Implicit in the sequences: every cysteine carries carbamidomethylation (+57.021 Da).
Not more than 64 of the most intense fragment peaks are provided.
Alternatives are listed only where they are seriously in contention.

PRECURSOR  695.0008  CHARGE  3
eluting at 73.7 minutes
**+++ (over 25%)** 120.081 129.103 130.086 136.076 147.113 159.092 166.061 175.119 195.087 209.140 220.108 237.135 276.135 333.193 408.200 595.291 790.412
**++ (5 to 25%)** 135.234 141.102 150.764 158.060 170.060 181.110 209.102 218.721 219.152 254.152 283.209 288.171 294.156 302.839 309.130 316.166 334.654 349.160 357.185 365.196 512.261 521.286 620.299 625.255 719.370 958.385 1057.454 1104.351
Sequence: VHGAFVSDDEVHAVATDWK (99%)
Modified residues: none | Molecular formula: C93H135N25O30 | Calculated mass: 2081.9807 Da | Error: -0.0 ppm | Backbone bonds with an ion: 10 of 18 | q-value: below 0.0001 | Source protein: DNA translocase FtsK (ftsK, B4EV90) | Location: 1152-1170 | Observed mass: 2081.981 Da | Residues the ladder does not order: V1-H2, V6-E10, V11-H12, A15-D17
Ion assignments:
y1	147.113
y2	333.193
y5	620.299
y6	719.370
y7	790.412
b2	237.135
b3	294.156
b4	365.196
b5	512.261
b10	1057.454
y1-H2O	129.103
y1-NH3	130.086
y2-NH3	316.166
a2	209.140
internal HA-CO	181.110
internal HG	195.087
internal HA	209.102
internal GAF	276.135
Imm-F	120.081
Imm-W	159.092

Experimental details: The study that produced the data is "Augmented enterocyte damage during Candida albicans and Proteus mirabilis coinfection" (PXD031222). Organisms in this study: Candida albicans and Proteus mirabilis HI4320. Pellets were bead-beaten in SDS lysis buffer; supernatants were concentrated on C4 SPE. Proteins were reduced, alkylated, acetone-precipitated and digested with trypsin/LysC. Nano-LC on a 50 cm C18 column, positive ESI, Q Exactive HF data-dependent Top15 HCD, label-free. Recorded for this sample: strain: HI4320; medium: KBM cell culture medium; treatment: none (unconditioned medium); time: 5 h. The digesting enzyme was trypsin. The peptides were measured on Q Exactive HF.